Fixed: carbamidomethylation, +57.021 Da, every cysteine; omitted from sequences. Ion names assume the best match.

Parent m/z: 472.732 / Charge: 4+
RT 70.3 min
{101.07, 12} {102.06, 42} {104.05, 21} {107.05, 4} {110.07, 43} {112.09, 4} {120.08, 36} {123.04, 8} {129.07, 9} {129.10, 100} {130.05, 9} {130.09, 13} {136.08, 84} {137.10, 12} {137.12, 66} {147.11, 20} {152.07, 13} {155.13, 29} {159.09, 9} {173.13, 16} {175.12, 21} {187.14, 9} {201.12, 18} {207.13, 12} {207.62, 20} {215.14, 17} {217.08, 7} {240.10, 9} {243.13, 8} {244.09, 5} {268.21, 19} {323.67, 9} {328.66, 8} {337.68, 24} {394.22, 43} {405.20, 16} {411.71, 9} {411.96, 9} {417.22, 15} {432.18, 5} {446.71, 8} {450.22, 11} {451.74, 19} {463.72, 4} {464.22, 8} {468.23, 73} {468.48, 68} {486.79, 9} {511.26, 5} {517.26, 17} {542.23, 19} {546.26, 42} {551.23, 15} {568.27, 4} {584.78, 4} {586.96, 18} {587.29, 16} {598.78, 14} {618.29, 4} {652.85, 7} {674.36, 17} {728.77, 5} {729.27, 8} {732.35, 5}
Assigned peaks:
175.12 → y1
417.22 → y3
546.26 → y4
674.36 → y5
337.68 → y5(2+)
394.22 → y6(2+)
451.74 → y7(2+)
517.26 → y8(2+)
598.78 → y9(2+)
411.71 → y12(4+)
586.96 → y13(3+)
551.23 → b8(2+)
511.26 → b4-18
542.23 → b8-18(2+)
102.06 → a1
217.08 → a2
468.23 → precursor-18(4+)
468.48 → precursor-17(4+)
244.09 → int. EN
101.07 → Imm-Q
104.05 → Imm-M
112.09 → Imm-R-17
136.08 → Imm-Y
411.96 → y12(4+) isotope
Likeliest peptide: EN(+0.98)RKYYMDLKENQR (0.98)
PTMs: deamidation on N2; Calculated mass: 1886.8945 Da; Intensity explained: 49%; Cleavages seen: 10 of 13; Protein match: Transcriptional activator protein Pur-alpha (PURA, Q00577); Residues: 151-164; Measured neutral mass: 1886.899 Da

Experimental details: The sample was sourced from Homo sapiens. Sample details: material: prostate tissue (FFPE radical prostatectomy); extract: whole cell protein extract, SAX fractionated; method: Super-SILAC spike-in reference, Q Exactive. The digesting enzyme was trypsin. Peptides were fragmented with HCD.